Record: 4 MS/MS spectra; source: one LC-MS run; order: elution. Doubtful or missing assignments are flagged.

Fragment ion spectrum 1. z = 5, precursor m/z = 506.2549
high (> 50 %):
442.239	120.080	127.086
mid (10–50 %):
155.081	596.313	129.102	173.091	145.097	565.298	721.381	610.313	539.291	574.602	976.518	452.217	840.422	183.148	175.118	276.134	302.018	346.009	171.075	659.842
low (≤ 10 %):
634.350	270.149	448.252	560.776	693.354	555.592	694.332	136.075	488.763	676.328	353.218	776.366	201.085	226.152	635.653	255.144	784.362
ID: GPVGPHGPP(ox)GKDGTSGHP(ox)GPIGPP(ox)GPR 35%
Interpreted peaks: a2 127.086, b2 155.081, int P(ox)G 171.075, y1 175.118, a3 226.152, y2-NH3 255.144, y5 2+ 270.149, y4 442.239, y10 2+ 488.763, y5 539.291, b18 3+ 555.592, b19 3+ 574.602, y6 596.313, b17 2+ 776.366, y10 976.518

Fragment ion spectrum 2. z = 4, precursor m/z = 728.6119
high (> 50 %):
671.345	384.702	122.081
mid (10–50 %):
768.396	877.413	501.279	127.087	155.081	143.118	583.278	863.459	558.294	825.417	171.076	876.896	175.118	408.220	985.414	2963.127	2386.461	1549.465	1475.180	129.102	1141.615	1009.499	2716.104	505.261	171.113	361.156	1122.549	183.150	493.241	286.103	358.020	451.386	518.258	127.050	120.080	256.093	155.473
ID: GLTGPIGPP(ox)GP(ox)AGAP(ox)GDKGEAGPSGPP(ox)GPTGAR 20%; else GLTGPIGP(ox)P(ox)GPAGAP(ox)GDKGEAGPSGPP(ox)GPTGAR 5%
Interpreted peaks, taking the likeliest candidate: int GP-CO 127.087, a2 143.118, int GP 155.081, int P(ox)G 171.076, b2 171.113, y1 175.118, int P(ox)GD 286.103, y8 2+ 384.702, b5-H2O 408.220, y5 501.279, y11 2+ 505.261, y6 558.294, y7 671.345, y8 768.396, y9 825.417, b10 863.459, y11 1009.499

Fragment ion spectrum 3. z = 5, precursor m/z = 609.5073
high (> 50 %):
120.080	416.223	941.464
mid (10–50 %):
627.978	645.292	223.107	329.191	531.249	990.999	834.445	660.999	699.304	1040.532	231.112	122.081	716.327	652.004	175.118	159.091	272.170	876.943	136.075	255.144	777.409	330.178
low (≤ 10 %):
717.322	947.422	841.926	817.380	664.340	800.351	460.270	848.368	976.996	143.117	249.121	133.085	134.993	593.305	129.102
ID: SYWKSLGISPFHEFAEVVFTANDSGPR with an M+2 precursor 90%
Interpreted peaks: imm(F) 120.080, imm(Y) 136.075, imm(W) 159.091, y1 175.118, a2 223.107, int FT-H2O 231.112, int FT 249.121, y2-NH3 255.144, y2 272.170, y3 329.191, y4 416.223, y5 531.249, y6 645.292, y7-NH3 699.304, y7 716.327, y8-NH3 800.351, y8 817.380, y9-NH3 947.422

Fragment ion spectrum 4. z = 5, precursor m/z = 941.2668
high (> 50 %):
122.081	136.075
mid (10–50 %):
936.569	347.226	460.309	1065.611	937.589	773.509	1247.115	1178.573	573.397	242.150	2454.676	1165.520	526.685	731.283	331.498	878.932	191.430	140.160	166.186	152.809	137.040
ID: YCGQLQMIQEQISNLEAQITDVRQEIECQNQEYSLLLSIK with an M+3 precursor 25%; else YCGQLQMIQEQISN(deam)LEAQITDVRQEIECQNQEYSLLLSIK with an M+2 precursor 10%; else YCGQLQMIQEQISNLEAQITDVRQEIECQN(deam)QEYSLLLSIK with an M+2 precursor 10%
Interpreted peaks, taking the likeliest candidate: imm(Y) 136.075, y3 347.226, y4 460.309, y5 573.397, y7 773.509, y8 936.569, y9 1065.611

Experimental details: Biological source: Mus musculus. Transgenic mice expressing human transthyretin S52P were seeded with amyloid fibrils to model cardiac ATTR amyloidosis. Amyloid deposits in heart and tongue were microdissected and analysed by proteomics, and alpha2-antiplasmin knockout was tested for effect on amyloid deposition. Digestion protease: trypsin. Fragment spectra were generated by HCD and measured on Q Exactive.